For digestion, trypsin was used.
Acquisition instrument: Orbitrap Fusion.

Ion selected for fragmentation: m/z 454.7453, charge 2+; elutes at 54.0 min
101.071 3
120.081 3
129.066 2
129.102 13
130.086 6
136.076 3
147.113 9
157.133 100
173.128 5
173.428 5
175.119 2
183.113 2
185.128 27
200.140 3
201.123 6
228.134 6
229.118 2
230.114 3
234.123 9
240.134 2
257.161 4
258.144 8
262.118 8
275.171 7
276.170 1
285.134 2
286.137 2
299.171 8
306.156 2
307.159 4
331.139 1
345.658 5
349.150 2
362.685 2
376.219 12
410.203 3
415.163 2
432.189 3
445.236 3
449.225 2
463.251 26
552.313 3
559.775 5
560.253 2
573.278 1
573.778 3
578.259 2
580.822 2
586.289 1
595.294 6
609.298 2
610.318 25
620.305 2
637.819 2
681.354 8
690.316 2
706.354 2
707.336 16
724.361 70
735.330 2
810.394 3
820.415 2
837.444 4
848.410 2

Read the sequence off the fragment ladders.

The precursor is at m/z 454.7453, its charge is 2+, and its neutral mass is 907.476 Da.

y ladder as read from the C-terminus, with water plus a proton (19.018) as the base:
y1 147.113: +128.095 = K
y2 275.171: +128.058 = Q
y3 376.219: +101.048 = T
y4 463.251: +87.032 = S
y5 610.318: +147.067 = F
y6 724.361: +114.043 = N
y7 837.444: +113.083 = L/I
Whole peptide (MH+) minus the last y ion: 71.04 = A

Take a proton (1.007) as the start and read the b series from the N-terminus:
b2 185.128: +184.121 = perhaps A + L/I (order unknown)
b3 299.171: +114.043 = N

The peptide in the match is ALNFSTQK, at 907.476 Da by calculation. Caveat: nothing in these steps tells L from I.

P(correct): 99%
Assignments: 147.11 y1, 275.17 y2, 376.22 y3, 463.25 y4, 610.32 y5, 724.36 y6, 362.69 y6²⁺, 837.44 y7, 185.13 b2, 299.17 b3, 129.10 y1-H2O, 130.09 y1-NH3, 257.16 y2-H2O, 258.14 y2-NH3, 445.24 y4-H2O, 706.35 y6-H2O, 707.34 y6-NH3, 820.42 y7-NH3, 157.13 a2, 200.14 internal LN-CO, 228.13 internal LN, 230.11 internal TQ, 234.12 internal NF-CO, 262.12 internal NF, 331.14 internal NFS-H2O, 349.15 internal NFS, 101.07 immonium Q, 120.08 immonium F